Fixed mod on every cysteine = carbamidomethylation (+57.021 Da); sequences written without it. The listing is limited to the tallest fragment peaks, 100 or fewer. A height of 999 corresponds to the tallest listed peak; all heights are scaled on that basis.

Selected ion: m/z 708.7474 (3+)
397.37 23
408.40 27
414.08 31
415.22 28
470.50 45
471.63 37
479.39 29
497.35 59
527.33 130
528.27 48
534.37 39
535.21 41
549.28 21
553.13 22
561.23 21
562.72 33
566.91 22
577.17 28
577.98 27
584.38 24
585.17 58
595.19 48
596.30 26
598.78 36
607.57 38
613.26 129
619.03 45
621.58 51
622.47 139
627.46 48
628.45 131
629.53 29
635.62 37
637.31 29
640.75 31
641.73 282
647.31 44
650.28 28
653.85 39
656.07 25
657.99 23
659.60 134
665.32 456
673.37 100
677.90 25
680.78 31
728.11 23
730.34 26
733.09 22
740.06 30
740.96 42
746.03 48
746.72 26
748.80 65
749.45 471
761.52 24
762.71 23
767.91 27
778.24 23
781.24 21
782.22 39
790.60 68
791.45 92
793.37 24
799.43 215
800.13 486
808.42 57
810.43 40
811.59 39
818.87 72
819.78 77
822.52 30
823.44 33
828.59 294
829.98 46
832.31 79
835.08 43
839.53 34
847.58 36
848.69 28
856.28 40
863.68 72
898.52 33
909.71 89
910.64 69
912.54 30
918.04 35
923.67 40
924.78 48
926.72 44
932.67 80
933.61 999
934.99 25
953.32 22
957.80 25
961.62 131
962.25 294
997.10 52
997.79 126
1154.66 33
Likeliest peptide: DQLLKLVVSASKDVTGPIGAL - firm
PTMs: none; Molecular formula: C95H166N24O30; Calculated monoisotopic mass: 2123.2202 Da; Error: +0.1 ppm; Cleavages seen: 6 of 20; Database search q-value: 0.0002; Protein match: L-2-aminoadipate reductase (lys1, P40976); Position in protein: 234-254; Protein's organism: Schizosaccharomyces pombe; Neutral mass: 2123.220 Da; Order not shown by the fragments: D1-V8, S9-S11, K12-V14, G16-G19
Identified fragments:
527.33	y6
528.27	y6 iso1
628.45	y7
629.53	y7 iso1
641.73	b19^3+ or b12^2+
665.32	b20^3+
799.43	b15^2+
909.71	b8
961.62	b19^2+
1154.66	b11

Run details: The sample derives from Schizosaccharomyces pombe OY26. Sample details: strain: oy26; material: whole cell lysate; extract: in-gel digest with AspN. The protease used was Asp-N. Acquired on LTQ Orbitrap Elite with CID. Fragments were measured at unit resolution, so match them within 0.5 m/z.